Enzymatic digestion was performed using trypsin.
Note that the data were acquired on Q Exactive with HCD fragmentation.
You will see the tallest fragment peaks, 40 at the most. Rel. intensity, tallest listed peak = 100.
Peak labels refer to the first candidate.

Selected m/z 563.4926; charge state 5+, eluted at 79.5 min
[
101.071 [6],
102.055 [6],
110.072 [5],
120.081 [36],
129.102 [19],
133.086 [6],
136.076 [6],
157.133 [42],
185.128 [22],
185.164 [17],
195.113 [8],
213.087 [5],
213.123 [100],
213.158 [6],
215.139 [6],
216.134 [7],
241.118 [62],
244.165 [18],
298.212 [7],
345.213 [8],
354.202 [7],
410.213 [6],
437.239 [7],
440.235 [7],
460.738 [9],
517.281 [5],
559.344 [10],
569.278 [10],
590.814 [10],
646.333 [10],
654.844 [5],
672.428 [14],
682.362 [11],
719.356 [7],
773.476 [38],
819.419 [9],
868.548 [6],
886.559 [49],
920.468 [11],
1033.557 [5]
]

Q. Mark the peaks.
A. 101.071 is Q immonium; 102.055 is E immonium; 110.072 is H immonium; 120.081 is F immonium; 136.076 is Y immonium; 157.133 is a(2); 185.128 is b(2); 298.212 is b(3); 410.213 is y(6)(2+); 440.235 is y(3); 460.738 is y(7)(2+); 517.281 is y(8)(2+); 569.278 is y(4); 590.814 is y(9)(2+); 646.333 is y(10)-NH3(2+); 654.844 is y(10)(2+); 682.362 is y(5); 819.419 is y(6); 920.468 is y(7); 1033.557 is y(8)

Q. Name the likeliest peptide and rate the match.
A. ALLVSKPDYQNFEQFLTHLEHQR, 0.99

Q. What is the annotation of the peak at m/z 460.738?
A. The ion y(7)(2+) accounts for m/z 460.738: the last 7 residues (THLEHQR), charge 2+.